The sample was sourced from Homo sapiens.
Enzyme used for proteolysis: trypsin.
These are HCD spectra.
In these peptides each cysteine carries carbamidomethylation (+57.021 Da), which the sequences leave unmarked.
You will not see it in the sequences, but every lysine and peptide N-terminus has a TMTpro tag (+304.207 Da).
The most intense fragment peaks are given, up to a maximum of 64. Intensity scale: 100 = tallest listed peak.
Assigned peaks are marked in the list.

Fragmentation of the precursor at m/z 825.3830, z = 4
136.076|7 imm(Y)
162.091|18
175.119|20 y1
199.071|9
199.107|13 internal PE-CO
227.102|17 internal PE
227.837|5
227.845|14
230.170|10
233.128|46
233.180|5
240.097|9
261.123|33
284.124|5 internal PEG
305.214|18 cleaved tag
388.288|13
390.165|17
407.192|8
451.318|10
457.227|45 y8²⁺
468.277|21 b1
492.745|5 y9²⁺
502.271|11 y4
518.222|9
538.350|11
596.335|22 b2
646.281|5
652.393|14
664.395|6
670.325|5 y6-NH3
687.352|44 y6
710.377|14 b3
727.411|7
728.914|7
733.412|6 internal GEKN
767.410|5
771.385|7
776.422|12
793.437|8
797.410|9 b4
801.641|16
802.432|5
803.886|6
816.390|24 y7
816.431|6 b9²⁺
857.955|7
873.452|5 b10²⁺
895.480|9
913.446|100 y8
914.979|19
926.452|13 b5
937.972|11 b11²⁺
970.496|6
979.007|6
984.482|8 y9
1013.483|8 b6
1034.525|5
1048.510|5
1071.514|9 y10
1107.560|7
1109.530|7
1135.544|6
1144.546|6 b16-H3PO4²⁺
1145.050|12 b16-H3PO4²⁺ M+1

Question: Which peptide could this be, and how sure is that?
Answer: YQNSESGEKNEGS(+79.97)ESAPEGQAQQR (confidence 90%); or YQNSESGEKNEGSES(+79.97)APEGQAQQR (confidence 10%)

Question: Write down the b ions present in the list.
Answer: b1, b2, b3, b4, b5, b6, b9, b10 and b11.

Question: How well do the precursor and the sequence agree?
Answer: Calc. m/z 825.3831, error -0.1 ppm.

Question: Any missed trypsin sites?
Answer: 1; cleavage was missed after K9.